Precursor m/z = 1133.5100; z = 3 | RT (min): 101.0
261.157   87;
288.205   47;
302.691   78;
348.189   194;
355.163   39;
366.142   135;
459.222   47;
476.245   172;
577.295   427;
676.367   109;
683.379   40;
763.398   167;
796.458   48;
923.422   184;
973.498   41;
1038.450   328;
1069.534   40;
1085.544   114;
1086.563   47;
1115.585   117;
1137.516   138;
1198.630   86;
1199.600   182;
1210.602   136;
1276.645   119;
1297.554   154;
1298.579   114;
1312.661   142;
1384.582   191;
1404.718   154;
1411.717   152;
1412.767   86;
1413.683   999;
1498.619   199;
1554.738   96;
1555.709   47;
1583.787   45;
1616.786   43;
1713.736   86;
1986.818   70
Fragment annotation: 261.157 y2+ | 348.189 y3+ | 476.245 y4+ | 577.295 y5+ | 676.367 y6+ | 763.398 y7+ | 923.422 y8+ | 1038.450 y9+ | 1137.516 y10+ | 1297.554 y11+ | 1384.582 y12+ | 1498.619 y13+ | 1713.736 y15+ | 1986.818 y18+ | 683.379 b6+ | 796.458 b7+ | 1085.544 b10+ | 1198.630 b11+ | 1312.661 b12+ | 1411.717 b13+ | 1583.787 b15+ | 459.222 y4-NH3+ | 355.163 PQE internal
Shortlist:
* ISKPQELSSDLNVGDTSQNSC(+57.02)VDC(+57.02)SVTQSNK picked at isotope +1 80%
* ISKPQELSSDLNVGDTSQ(+0.98)NSC(+57.02)VDC(+57.02)SVTQSNK 5%
From protein: Tyrosine-protein phosphatase non-receptor type 12 (PTPN12, Q05209)
Position in protein: 475-505

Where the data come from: The sample was taken from Homo sapiens. The sample: strain: OVISE; material: cultured cells; genotype: ARID1A mutant with tet-inducible wild-type ARID1A; treatment: vehicle (DMSO); time: 96 h; medium: RPMI 1640 with 10% fetal calf serum. Digestion enzyme: trypsin. Precursors were fragmented using HCD.